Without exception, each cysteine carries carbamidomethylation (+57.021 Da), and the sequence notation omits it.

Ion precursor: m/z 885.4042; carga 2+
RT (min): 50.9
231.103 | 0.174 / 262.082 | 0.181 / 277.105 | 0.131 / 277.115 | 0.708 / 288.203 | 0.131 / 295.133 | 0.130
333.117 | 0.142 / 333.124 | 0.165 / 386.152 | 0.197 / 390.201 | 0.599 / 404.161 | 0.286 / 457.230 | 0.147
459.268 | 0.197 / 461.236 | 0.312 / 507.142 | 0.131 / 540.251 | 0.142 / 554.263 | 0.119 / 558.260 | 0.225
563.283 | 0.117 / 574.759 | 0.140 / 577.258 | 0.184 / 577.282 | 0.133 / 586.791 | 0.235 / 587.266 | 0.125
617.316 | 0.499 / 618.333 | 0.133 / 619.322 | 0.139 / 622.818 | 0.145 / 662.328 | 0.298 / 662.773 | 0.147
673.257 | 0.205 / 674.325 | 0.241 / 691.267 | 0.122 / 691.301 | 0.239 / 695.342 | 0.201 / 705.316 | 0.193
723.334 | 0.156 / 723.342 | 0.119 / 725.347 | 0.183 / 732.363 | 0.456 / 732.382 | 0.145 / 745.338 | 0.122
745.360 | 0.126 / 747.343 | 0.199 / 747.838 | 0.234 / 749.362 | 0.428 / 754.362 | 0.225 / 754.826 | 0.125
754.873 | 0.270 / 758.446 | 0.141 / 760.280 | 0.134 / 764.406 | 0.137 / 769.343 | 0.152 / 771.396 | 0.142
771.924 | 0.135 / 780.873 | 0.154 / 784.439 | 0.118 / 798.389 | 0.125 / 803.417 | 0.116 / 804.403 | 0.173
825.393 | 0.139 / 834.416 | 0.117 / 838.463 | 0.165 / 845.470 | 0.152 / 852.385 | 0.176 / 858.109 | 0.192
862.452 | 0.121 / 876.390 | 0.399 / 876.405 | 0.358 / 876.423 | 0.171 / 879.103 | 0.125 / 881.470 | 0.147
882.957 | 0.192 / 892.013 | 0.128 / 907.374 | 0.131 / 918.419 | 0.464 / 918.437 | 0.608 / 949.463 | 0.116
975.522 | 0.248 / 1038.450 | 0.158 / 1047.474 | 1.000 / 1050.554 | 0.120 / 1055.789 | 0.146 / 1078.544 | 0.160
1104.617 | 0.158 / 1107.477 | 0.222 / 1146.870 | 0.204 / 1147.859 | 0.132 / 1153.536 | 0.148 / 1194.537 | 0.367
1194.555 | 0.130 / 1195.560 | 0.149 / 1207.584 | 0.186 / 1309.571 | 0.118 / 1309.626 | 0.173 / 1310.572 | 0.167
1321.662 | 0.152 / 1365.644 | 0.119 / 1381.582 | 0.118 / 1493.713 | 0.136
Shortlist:
1. FELADFEDASDAGNLR - 99%
Mods: none | Molecular formula: C76H112N20O29 | Mass error: +1.9 ppm | Backbone bonds with an ion: 9 of 15 | Protein: threonine--tRNA ligase (NEF87_001418, A0ABY6HNP2) | Precursor neutral mass: 1768.794 Da | Order taken from the database: F1-E2, D8-A9, S10-A12, G13-N14, L15-R16
Marked peaks: b2 (277.115), y2 (288.203), b3 (390.201), y4 (459.268), b4 (461.236), b5-H2O (558.260), a6 (695.342), b6-H2O (705.316), b6 (723.334), y7 (732.363), y14++ (747.343), b7 (852.385), prec-H2O++ (876.390), y9 (918.419), b9 (1038.450), y10 (1047.474), b10-H2O (1107.477), y11 (1194.537), y12 (1309.571), y12 isotope (1310.572), y14 (1493.713)

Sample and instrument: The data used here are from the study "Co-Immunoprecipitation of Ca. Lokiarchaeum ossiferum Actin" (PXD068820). The material is from Candidatus Lokiarchaeum ossiferum. The sample: material: formaldehyde-crosslinked cell lysate; treatment: anti-Lokiactin antibody pull-down; extract: immunoprecipitation, on-bead digest. Peptides were generated by digestion with trypsin. Instrument: timsTOF HT.